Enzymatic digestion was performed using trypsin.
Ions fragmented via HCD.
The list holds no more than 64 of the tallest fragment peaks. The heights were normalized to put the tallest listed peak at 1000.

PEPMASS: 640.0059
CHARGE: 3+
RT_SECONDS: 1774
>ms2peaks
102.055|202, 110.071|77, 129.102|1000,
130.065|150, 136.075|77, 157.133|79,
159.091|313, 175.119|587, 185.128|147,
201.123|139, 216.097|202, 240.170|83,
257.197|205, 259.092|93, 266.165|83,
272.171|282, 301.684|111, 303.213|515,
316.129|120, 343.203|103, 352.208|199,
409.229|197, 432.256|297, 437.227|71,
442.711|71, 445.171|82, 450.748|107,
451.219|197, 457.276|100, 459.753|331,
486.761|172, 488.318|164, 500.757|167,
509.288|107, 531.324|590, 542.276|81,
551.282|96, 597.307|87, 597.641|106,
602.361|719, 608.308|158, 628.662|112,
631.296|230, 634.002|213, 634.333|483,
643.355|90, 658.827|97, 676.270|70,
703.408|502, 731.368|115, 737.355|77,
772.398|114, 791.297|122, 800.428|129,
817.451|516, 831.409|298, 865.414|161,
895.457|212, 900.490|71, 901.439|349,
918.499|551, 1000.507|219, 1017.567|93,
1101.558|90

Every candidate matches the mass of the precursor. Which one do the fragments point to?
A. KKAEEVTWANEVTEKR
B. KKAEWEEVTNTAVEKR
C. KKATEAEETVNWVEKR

Answer: B
Matched b and y ions: 11 for A, 31 for B and 9 for C.

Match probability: 0.99
Fragment annotation:
175.119  y_1
303.213  y_2
432.256  y_3
531.324  y_4
266.165  y_4^2
602.361  y_5
301.684  y_5^2
703.408  y_6
352.208  y_6^2
817.451  y_7
409.229  y_7^2
918.499  y_8
459.753  y_8^2
1017.567  y_9
509.288  y_9^2
731.368  y_12^2
831.409  y_14^2
895.457  y_15^2
597.307  y_15^3
257.197  b_2
129.102  b_2^2
457.276  b_4
643.355  b_5
772.398  b_6
901.439  b_7
451.219  b_7^2
1000.507  b_8
500.757  b_8^2
1101.558  b_9
551.282  b_9^2
608.308  b_10^2
658.827  b_11^2
343.203  y_6-H2O^2
800.428  y_7-NH3
900.490  y_8-H2O
450.748  y_8-H2O^2
240.170  b_2-NH3
442.711  b_7-NH3^2
542.276  b_9-H2O^2
634.002  p-H2O^3
634.333  p-NH3^3
201.123  internal-VT
216.097  internal-TN
259.092  internal-EE
316.129  internal-EW
445.171  internal-EWE
102.055  E immonium
159.091  W immonium
597.641  y_15^3 13C